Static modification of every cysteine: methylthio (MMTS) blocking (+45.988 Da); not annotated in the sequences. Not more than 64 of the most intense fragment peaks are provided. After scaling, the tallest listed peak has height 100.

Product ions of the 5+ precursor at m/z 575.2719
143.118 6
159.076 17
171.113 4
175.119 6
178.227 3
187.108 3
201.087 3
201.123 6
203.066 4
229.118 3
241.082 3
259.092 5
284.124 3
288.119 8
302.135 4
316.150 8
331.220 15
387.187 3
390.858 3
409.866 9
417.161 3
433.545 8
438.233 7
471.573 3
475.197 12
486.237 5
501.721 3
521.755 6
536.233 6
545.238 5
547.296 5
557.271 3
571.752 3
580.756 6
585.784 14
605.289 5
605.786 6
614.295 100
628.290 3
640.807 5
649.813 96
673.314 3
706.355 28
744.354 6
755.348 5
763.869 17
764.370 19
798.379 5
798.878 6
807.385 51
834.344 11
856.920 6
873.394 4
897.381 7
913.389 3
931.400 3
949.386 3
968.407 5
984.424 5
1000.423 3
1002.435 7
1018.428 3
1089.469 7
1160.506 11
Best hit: SAEESSKDPSAAVSDLAGGAAHTESADRR (confidence 0.99)
Theoretical neutral mass: 2871.3231 Da | Error: +0.0 ppm | Bonds covered: 19 of 28 | Source protein: Protein ELYS (Ahctf1, Q8CJF7) | Location: 2029-2057 | Measured neutral mass: 2871.323 Da
Peak assignments: 175.119 = y1, 331.220 = y2, 486.237 = y8^2, 521.755 = y9^2, 557.271 = y10^2, 585.784 = y11^2, 390.858 = y11^3, 614.295 = y12^2, 409.866 = y12^3, 649.813 = y13^2, 433.545 = y13^3, 706.355 = y14^2, 763.869 = y15^2, 807.385 = y16^2, 856.920 = y17^2, 159.076 = b2, 288.119 = b3, 417.161 = b4, 834.344 = b8, 931.400 = b9, 1018.428 = b10, 1089.469 = b11, 545.238 = b11^2, 1160.506 = b12, 580.756 = b12^2, 605.289 = y12-H2O^2, 605.786 = y12-NH3^2, 640.807 = y13-H2O^2, 755.348 = y15-NH3^2, 798.379 = y16-H2O^2, 798.878 = y16-NH3^2, 913.389 = b9-H2O, 1000.423 = b10-H2O, 536.233 = b11-H2O^2, 571.752 = b12-H2O^2, 143.118 = internal AV-CO, 171.113 = internal AV, 187.108 = internal VS, 201.087 = internal AE, 201.123 = internal DL-CO, 203.066 = internal SD, 229.118 = internal DL, 241.082 = internal EE-H2O, 259.092 = internal EE, 284.124 = internal VSD-H2O, 302.135 = internal VSD, 316.150 = internal SDL, 387.187 = internal SDLA, 764.370 = y15^2+i

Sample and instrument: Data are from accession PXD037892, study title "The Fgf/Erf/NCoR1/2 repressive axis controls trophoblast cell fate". Derived from Mus musculus. The sample: strain: TSGFP trophoblast stem cell line; material: trophoblast stem cells; genotype: Tbl1x-3xFlag overexpression; treatment: PD0325901; dose: 3 µM; extract: anti-FLAG co-immunoprecipitation of nuclear extract, on-bead digest; method: Orbitrap Fusion Lumos. The proteins had been digested by trypsin. Fragment ions were generated by HCD.